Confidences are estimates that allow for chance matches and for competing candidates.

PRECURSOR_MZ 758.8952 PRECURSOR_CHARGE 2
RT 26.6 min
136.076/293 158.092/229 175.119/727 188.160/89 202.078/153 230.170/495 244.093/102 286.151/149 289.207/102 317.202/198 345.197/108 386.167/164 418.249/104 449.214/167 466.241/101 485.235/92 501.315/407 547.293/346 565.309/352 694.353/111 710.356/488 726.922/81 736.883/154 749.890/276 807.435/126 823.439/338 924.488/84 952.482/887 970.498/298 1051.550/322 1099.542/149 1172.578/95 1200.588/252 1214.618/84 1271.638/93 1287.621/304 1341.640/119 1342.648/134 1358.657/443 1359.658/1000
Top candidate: [+229.1629]-STEYIEVYGAR
Reliability: secure, 99%
Could also be: -
Chemical formula: C65[13C]4H106N15[15N]O22 | Calculated mass: 1515.7772 Da | Error: -0.9 ppm | Matched intensity: 66% | Backbone bonds with an ion: 10 of 10 | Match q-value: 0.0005 | Neutral mass: 1515.776 Da
Assigned peaks:
y1 175.12
y4 466.24
y5 565.31
y6 694.35
y7 807.44
y8 970.50
y9 1099.54
y10 1200.59
b1 317.20
b2 418.25
b3 547.29
b4 710.36
b5 823.44
b6 952.48
b7 1051.55
b8 1214.62
b9 1271.64
y1-NH3 158.09
y3-NH3 286.15
y4-NH3 449.21
a1 289.21
a6 924.49
prec-H2O^2 749.89
immonium Y 136.08
whole tag 230.17

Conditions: The sample originates from Chryseobacterium sp. P567. Recorded for this sample: strain: WX1; material: cells; time: 24 h; medium: doxycycline degradation medium. Proteins were subjected to digestion with trypsin. Precursors were fragmented using HCD; instrument: Orbitrap Exploris 480.